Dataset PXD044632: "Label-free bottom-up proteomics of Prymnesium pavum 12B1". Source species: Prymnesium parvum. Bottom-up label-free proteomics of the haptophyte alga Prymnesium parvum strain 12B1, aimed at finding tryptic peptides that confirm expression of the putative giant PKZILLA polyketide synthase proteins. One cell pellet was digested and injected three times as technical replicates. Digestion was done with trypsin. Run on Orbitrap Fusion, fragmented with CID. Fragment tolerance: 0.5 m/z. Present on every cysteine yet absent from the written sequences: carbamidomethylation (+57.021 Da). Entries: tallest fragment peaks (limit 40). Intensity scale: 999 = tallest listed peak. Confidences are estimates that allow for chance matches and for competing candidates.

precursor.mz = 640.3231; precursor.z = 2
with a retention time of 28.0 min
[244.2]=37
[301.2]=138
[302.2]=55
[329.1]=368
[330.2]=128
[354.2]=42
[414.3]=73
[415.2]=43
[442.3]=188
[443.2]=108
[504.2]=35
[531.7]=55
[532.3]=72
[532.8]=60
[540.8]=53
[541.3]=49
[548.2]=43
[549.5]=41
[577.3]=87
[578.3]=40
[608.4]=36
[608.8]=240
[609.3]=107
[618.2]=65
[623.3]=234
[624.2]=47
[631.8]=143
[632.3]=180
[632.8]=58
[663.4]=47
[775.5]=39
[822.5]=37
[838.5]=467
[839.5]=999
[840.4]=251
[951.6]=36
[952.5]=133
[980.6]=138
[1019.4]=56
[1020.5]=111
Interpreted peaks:
y8	838.5
b3	329.1
b4	442.3
a4	414.3
y3 or a3	301.2
precursor-NH3(2+)	632.3
Sequence: AEQLPVGM[Oxidation]HPGK, 0.90
Elemental formula: C55H90N16O17S; Calculated monoisotopic mass: 1278.6391 Da; Error: -5.8 ppm; Intensity explained: 28%; Cleavages seen: 2 of 11; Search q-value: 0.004; Protein match: Uncharacterized protein (AB1Y20_002362, A0AB34JAW7); Position in protein: 31-42; Taxon: Prymnesium parvum; Neutral mass: 1278.632 Da